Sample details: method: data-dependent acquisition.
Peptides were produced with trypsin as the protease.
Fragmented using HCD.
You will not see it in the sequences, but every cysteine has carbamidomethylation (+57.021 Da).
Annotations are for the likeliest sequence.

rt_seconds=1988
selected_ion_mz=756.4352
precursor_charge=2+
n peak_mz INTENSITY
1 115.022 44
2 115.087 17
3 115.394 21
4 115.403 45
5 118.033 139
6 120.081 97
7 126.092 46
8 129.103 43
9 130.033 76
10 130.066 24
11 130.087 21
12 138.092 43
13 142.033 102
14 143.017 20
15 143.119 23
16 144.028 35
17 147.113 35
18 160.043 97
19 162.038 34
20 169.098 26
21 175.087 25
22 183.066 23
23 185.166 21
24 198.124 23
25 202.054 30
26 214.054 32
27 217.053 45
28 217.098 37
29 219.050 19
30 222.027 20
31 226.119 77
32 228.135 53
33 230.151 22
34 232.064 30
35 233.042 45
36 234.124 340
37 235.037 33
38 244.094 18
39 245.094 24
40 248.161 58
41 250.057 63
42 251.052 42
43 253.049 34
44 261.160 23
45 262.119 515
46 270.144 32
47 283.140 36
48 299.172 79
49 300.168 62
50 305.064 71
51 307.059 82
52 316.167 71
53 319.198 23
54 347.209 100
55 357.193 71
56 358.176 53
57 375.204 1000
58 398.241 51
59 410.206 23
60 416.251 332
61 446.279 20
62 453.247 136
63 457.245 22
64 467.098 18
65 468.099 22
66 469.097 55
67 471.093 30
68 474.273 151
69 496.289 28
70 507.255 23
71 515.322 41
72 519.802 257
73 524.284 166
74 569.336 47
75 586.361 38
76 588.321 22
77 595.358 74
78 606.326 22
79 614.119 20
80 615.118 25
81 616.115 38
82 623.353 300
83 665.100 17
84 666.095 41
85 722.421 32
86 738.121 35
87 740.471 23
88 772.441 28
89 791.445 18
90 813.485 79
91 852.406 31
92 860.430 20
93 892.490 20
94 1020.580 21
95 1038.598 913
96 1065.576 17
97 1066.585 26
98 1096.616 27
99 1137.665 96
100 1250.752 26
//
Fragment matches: y1 +K = 147.113, y2 +T = 248.161, y3 +A = 319.198, y4 +P = 416.251, y5 +V = 515.322, y6 +A = 586.361, y8 +GK[Acetyl] = 813.485, y10 +PQ = 1038.598, y10^2 = 519.802, y11 +V = 1137.665, y11^2 = 569.336, y12 +L = 1250.752, b2 +NF = 262.119, b3 +L = 375.204, b4 +V = 474.273, b10 = 1096.616, y1-18 = 129.103, y1-17 = 130.087, y2-18 = 230.151, y4-18 = 398.241, y10-18 = 1020.580, b2-17 = 245.094, b3-18 = 357.193, b3-17 = 358.176, b4-17 = 457.245, a2 = 234.124, a3 = 347.209, a4 = 446.279, internal PA = 169.098, internal PQ-28 = 198.124, internal PQ = 226.119, internal GK[Acetyl] = 228.135, internal FL = 261.160, internal PAT = 270.144, internal PQG = 283.140, internal GK[Acetyl]A = 299.172, internal PQGK[Acetyl] = 453.247, internal PQGK[Acetyl]A = 524.284, internal PQGK[Acetyl]AV = 623.353, imm F = 120.081, imm K(ac)-17 = 126.092, imm K(ac) = 143.119
Sequence: NFLVPQGK[Acetyl]AVPATK, probability 90%
Modified residues: acetylation on K8; Chemical formula: C70H114N18O19; Calculated monoisotopic mass: 1510.8508 Da; Cleavages seen: 10 of 13; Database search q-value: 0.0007; Precursor neutral mass: 1510.856 Da